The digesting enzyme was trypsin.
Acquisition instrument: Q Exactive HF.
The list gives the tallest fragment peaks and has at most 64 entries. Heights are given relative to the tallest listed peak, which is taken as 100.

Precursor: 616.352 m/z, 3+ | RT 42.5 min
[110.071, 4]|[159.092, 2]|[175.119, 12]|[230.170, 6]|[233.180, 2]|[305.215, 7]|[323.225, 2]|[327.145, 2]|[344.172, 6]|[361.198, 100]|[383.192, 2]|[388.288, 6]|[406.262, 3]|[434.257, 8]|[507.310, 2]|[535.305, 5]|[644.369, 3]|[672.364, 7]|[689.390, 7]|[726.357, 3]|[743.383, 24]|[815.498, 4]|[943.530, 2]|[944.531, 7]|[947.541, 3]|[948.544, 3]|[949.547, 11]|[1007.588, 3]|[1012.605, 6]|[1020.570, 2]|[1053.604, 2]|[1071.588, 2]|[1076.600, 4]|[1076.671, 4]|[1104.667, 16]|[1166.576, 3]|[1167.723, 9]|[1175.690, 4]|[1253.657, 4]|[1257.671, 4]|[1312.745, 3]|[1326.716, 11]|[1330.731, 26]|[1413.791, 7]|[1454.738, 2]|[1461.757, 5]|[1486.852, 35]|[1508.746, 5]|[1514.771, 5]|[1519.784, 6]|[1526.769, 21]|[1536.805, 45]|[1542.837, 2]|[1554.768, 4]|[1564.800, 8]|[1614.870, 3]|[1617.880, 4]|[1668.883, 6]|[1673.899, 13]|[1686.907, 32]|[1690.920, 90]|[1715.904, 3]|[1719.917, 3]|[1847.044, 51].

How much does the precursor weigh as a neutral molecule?
1846.034 Da, from (m/z − 1.00728) × 3.

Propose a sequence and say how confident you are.
(+304.21)-ETHK(+304.21)PLGDWR
How sure: very strong
Alternatives: none close

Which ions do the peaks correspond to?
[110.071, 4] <imm H>|[159.092, 2] <imm W>|[175.119, 12] <y1>|[230.170, 6] <?>|[233.180, 2] <?>|[305.215, 7] <intact tag>|[323.225, 2] <?>|[327.145, 2] <?>|[344.172, 6] <y2-NH3>|[361.198, 100] <y2>|[383.192, 2] <PLGD internal>|[388.288, 6] <?>|[406.262, 3] <a1>|[434.257, 8] <b1>|[507.310, 2] <a2>|[535.305, 5] <b2>|[644.369, 3] <a3>|[672.364, 7] <b3>|[689.390, 7] <?>|[726.357, 3] <y6-NH3>|[743.383, 24] <y6>|[815.498, 4] <?>|[943.530, 2] <?>|[944.531, 7] <?>|[947.541, 3] <?>|[948.544, 3] <?>|[949.547, 11] <?>|[1007.588, 3] <?>|[1012.605, 6] <?>|[1020.570, 2] <?>|[1053.604, 2] <?>|[1071.588, 2] <?>|[1076.600, 4] <?>|[1076.671, 4] <a4>|[1104.667, 16] <b4>|[1166.576, 3] <?>|[1167.723, 9] <?>|[1175.690, 4] <y7>|[1253.657, 4] <?>|[1257.671, 4] <?>|[1312.745, 3] <y8>|[1326.716, 11] <?>|[1330.731, 26] <?>|[1413.791, 7] <y9>|[1454.738, 2] <?>|[1461.757, 5] <?>|[1486.852, 35] <b8>|[1508.746, 5] <?>|[1514.771, 5] <?>|[1519.784, 6] <?>|[1526.769, 21] <?>|[1536.805, 45] <?>|[1542.837, 2] <?>|[1554.768, 4] <?>|[1564.800, 8] <?>|[1614.870, 3] <?>|[1617.880, 4] <?>|[1668.883, 6] <?>|[1673.899, 13] <?>|[1686.907, 32] <?>|[1690.920, 90] <?>|[1715.904, 3] <?>|[1719.917, 3] <?>|[1847.044, 51] <precursor>.

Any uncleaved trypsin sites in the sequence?
None.

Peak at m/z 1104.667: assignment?
m/z 1104.667 is labelled b4, which refers to the first 4 residues (ETHK), charge 1+.

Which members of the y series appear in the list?
y1, y2, y6, y7, y8 and y9.